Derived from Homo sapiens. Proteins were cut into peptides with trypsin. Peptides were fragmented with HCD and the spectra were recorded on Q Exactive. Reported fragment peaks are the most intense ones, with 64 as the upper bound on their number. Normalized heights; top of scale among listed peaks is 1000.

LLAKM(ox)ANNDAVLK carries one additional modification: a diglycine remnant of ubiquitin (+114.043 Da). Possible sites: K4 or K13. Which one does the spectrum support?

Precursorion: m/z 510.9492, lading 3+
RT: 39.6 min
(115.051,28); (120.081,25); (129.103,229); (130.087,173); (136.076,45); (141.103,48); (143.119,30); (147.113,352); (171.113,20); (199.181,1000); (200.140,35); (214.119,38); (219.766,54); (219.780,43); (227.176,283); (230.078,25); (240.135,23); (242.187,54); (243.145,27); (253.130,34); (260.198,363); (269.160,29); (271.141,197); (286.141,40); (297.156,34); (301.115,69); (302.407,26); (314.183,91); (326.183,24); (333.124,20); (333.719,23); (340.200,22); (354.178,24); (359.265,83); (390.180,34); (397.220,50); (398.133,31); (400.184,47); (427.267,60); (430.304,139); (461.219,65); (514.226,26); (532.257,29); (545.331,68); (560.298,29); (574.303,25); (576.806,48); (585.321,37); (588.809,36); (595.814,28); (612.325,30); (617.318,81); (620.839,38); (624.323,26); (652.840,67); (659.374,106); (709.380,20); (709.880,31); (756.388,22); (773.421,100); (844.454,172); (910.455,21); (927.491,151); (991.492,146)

The assignment to K4 agrees with y1 at 147.113, y2 at 260.198 and y8 at 844.454, while the assignment to K13 does not. site: K4 | peptide: LLAK(gg)M(ox)ANNDAVLK.

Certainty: 99%
Assigned peaks: 129.103 -> y1-H2O, 130.087 -> y1-NH3, 143.119 -> internal AV-CO, 147.113 -> y1, 171.113 -> internal AV, 199.181 -> a2, 227.176 -> b2, 230.078 -> internal ND, 242.187 -> y2-H2O, 260.198 -> y2, 286.141 -> internal DAV, 301.115 -> internal NDA, 314.183 -> internal AK(gg), 333.124 -> internal M(ox)AN, 359.265 -> y3, 390.180 -> internal K(gg)M(ox), 400.184 -> internal NDAV, 427.267 -> internal LAK(gg), 430.304 -> y4, 461.219 -> internal AK(gg)M(ox), 532.257 -> internal AK(gg)M(ox)A, 545.331 -> y5, 574.303 -> internal LAK(gg)M(ox), 585.321 -> y10-CH4SO²⁺, 617.318 -> y10²⁺, 620.839 -> y11-CH4SO²⁺, 652.840 -> y11²⁺, 659.374 -> y6, 709.380 -> y12²⁺, 709.880 -> y12²⁺ iso1, 756.388 -> y7-NH3, 773.421 -> y7, 844.454 -> y8, 927.491 -> y9-CH4SO, 991.492 -> y9